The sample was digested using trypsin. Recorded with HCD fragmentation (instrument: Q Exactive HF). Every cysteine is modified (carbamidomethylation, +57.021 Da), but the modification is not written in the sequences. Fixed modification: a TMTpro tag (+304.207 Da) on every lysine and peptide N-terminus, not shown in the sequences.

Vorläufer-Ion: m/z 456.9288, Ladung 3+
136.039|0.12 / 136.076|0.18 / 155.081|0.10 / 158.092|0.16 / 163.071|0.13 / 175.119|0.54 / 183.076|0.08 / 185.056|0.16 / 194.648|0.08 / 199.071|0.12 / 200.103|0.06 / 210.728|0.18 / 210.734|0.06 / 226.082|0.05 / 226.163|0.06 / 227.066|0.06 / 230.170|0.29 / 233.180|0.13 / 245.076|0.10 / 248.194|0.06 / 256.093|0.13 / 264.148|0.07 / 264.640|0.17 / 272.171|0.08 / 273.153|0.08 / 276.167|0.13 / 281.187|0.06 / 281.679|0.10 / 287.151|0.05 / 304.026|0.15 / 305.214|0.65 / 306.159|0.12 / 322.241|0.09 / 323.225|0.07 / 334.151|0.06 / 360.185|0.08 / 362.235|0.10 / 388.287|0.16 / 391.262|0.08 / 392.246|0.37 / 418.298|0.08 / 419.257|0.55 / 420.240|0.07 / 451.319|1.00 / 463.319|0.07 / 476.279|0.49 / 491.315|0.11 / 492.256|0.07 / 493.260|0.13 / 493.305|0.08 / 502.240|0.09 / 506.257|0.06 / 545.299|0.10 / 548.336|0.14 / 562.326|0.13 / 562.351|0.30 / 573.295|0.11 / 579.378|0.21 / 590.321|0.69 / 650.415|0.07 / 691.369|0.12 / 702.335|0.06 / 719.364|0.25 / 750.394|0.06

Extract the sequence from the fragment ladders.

The neutral mass of the precursor (m/z 456.9288, 3+) is 1367.765 Da.

y series, reading in from the C-terminus, initial value water plus a proton (19.018):
y1 451.319: +432.301 = K(+304.21)
y2 579.378: +128.059 = Q
y3 650.415: +71.037 = A
Delta (MH+ - last y): 718.36 = a gap, not read here

Reading the b ions from the N-terminus, with a proton (1.007) as the start:
b1 419.257: +418.250 = N with the terminal +304.21
b2 476.279: +57.022 = G
b3 590.321: +114.042 = N
b4 719.364: +129.043 = E
The whole peptide (MH+ - H2O) lies 631.40 above the last b ion, matching a gap, not read here

It matches NGNEAQK, which is 1367.765 Da by calculation.

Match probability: 0.98
Ions assigned:
* 226.16 = y1++
* 281.68 = y2-NH3++
* 305.21 = whole tag
* 391.26 = a1
* 419.26 = b1
* 451.32 = y1
* 476.28 = b2
* 562.33 = a3
* 562.35 = y2-NH3
* 573.30 = b3-NH3
* 579.38 = y2
* 590.32 = b3
* 650.42 = y3
* 691.37 = a4
* 702.34 = b4-NH3
* 719.36 = b4